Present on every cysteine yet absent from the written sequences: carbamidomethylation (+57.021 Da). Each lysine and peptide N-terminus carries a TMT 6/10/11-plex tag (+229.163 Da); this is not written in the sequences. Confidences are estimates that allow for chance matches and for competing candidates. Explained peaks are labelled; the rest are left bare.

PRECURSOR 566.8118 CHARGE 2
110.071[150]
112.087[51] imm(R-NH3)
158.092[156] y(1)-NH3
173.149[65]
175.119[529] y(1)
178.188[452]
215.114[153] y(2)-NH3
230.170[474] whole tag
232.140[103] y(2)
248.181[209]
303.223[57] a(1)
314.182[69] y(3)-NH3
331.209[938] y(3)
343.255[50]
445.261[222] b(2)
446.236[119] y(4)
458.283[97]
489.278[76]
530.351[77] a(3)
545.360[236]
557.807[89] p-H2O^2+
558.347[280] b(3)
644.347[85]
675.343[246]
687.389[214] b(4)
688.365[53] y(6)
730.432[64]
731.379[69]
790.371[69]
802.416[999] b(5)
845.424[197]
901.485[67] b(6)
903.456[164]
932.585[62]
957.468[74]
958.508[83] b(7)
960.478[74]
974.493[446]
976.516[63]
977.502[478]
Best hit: TNLEDVGR
Match probability: 98%
Could also be: none close
Error: +0.3 ppm
Intensity explained: 58%
Source protein: Elongation factor Ts, mitochondrial (TSFM, P43897)
Location: 247-254
Measured neutral mass: 1131.609 Da
Residues whose order the peaks leave open: T1-N2

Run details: The material is from Homo sapiens. The protein sample was treated with trypsin for digestion. Instrument: Q Exactive (fragmentation by HCD).